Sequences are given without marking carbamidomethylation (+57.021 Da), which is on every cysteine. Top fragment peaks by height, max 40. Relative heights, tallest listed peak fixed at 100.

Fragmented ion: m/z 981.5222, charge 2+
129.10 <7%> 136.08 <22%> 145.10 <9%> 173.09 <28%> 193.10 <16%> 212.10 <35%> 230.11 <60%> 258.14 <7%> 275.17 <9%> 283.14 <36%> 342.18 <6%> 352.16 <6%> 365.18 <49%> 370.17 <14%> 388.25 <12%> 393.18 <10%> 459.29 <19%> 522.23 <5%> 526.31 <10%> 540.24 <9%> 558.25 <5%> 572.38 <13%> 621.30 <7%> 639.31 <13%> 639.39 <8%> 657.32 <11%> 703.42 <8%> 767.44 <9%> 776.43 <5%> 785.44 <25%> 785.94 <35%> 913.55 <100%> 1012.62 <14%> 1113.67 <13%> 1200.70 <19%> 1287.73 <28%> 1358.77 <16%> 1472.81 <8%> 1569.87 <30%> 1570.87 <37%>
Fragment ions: y8 at 913.55, b3 at 230.11, a4 at 365.18, y15 13C at 1570.87, internal-PNA at 283.14, y15²⁺ 13C at 785.94, b3-H2O at 212.10, y15 at 1569.87, y12 at 1287.73, b2 at 173.09, y15²⁺ at 785.44, Imm-Y at 136.08, y4 at 459.29, y11 at 1200.70, y13 at 1358.77, y9 at 1012.62, internal-PNAS at 370.17, y5 at 572.38, y10 at 1113.67, y3 at 388.25, b4 at 393.18, internal-PLMLA at 526.31, y2 at 275.17, a2 at 145.10, internal-PLMLAL at 639.39, y6 at 703.42, y14 at 1472.81, y2-NH3 at 258.14, y1-H2O at 129.10, internal-PLM at 342.18, internal-PNASST at 558.25, y15-H2O²⁺ at 776.43
Shortlist:
  TAGYPNASSTVPLMLALQK - 0.99
PTMs: none
Molecular formula: C87H144N22O27S
Calculated mass: 1961.0292 Da
Backbone bonds with an ion: 15 of 18
Source protein: Tryptophan synthase (A0A0F7SQ36)
Observed mass: 1961.030 Da

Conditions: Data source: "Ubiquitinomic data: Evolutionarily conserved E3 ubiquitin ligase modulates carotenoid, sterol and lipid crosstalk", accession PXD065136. The biological source of the sample is Phaffia rhodozyma. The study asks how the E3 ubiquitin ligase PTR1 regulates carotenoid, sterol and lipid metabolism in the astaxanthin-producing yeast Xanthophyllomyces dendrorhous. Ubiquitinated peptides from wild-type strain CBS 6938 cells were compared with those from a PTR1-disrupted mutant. Experimental condition: strain: CBS 6938; material: cells; time: 12 h culture; extract: K-ε-GG ubiquitin remnant peptide enrichment. For digestion, trypsin was used. Acquisition: HCD on Q Exactive HF-X.